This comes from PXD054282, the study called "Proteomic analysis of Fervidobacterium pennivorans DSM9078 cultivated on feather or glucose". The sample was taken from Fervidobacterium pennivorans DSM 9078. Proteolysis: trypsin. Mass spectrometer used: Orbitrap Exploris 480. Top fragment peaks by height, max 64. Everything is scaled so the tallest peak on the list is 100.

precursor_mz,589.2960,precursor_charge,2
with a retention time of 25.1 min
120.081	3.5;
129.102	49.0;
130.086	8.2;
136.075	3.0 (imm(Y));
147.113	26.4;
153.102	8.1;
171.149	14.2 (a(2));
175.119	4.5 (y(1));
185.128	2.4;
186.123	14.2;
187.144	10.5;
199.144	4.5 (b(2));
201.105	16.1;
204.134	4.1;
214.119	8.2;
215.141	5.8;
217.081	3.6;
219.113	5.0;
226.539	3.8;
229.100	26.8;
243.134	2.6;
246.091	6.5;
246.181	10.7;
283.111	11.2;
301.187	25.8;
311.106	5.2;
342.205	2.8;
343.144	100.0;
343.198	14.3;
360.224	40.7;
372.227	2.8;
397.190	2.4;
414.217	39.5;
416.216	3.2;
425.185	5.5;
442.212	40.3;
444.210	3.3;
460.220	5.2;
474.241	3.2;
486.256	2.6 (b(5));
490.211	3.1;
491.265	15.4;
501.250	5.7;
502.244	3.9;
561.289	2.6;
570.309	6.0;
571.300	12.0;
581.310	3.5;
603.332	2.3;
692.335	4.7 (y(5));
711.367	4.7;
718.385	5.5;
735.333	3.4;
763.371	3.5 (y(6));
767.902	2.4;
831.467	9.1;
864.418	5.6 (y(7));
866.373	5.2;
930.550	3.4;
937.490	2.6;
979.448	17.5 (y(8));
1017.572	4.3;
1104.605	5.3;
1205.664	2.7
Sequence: VVDTAQEYPR
Confidence: probable
Elemental formula: C51H80N14O18; Precursor mass error: -0.0 ppm; Explained intensity: 9%; Protein: Glycogen debranching enzyme GlgX (Ferpe_0213, H9UA21); Location: 683-692; Protein's organism: Fervidobacterium pennivorans; Neutral mass: 1176.577 Da; Order not fixed by the main ion series: Q6-P9